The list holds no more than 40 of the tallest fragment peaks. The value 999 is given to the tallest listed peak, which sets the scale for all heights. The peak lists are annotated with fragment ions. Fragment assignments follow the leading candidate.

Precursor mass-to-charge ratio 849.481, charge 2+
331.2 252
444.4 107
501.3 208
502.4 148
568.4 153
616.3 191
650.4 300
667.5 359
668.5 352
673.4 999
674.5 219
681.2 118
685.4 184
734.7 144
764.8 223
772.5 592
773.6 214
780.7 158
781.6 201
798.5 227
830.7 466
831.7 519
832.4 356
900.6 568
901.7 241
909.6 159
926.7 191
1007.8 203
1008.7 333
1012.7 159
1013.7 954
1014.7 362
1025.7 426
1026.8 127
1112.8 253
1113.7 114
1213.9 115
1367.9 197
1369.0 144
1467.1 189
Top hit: none found
Observed mass: 1696.947 Da

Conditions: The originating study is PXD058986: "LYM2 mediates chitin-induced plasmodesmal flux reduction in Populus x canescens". Source species: Populus tremula x Populus alba. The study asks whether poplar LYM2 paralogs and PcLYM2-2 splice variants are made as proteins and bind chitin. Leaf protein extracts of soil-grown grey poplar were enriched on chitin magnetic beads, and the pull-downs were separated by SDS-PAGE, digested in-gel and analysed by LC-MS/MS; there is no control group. Sample details: strain: INRA 717-1B4; material: leaf; extract: chitin bead affinity pull-down, SDS-PAGE gel slice in-gel tryptic digest. enzyme=trypsin. Recorded on LTQ Orbitrap Velos. Low-resolution MS/MS; allow 0.5 m/z on fragment masses.